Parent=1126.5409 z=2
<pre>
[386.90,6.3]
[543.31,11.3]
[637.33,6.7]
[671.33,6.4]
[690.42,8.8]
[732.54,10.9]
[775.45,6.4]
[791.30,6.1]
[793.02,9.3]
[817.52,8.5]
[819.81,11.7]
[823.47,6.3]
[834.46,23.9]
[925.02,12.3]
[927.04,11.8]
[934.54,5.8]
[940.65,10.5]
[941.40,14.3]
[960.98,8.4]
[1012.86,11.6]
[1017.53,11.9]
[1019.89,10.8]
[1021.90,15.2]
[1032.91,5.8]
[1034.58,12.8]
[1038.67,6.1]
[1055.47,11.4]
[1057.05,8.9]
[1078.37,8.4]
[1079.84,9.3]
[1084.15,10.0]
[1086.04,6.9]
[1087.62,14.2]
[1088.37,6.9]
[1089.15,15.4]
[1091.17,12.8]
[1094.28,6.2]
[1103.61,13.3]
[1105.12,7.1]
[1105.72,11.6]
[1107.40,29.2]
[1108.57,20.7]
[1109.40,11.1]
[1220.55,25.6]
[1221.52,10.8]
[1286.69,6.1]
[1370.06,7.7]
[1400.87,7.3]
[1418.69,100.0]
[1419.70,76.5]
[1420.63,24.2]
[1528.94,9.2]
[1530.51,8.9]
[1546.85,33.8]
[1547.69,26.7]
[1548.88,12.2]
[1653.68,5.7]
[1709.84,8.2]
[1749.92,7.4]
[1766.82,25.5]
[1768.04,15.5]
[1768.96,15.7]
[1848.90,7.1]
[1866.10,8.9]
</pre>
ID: MPSAVGYQPTLGTEMGSLQER
Posterior probability: 90%
Mass error: +2.6 ppm
Explained intensity: 50%
Bond coverage: 8 of 20
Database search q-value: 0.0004
Neutral mass: 2251.067 Da
Assigned peaks:
543.31	b6
671.33	y6-18
817.52	b8-17
834.46	b8
1012.86	y19^2+
1107.40	y10
1108.57	y10 isotope
1220.55	y11
1221.52	y11 isotope
1286.69	b13-17
1400.87	y13-18
1418.69	y13
1419.70	y13 isotope
1546.85	y14
1547.69	y14 isotope
1709.84	y15
1749.92	y16-17
1766.82	y16
1848.90	y17-17
1866.10	y17

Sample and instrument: The origin of the sample is Ceratopteris richardii. Experimental condition: run type: fraction series; material: frond extract; extract: native extract, size exclusion chromatography. Proteolysis was carried out with trypsin. The experiment used Orbitrap Fusion as its mass spectrometer. The fragment scans are low resolution (about ±0.5 m/z).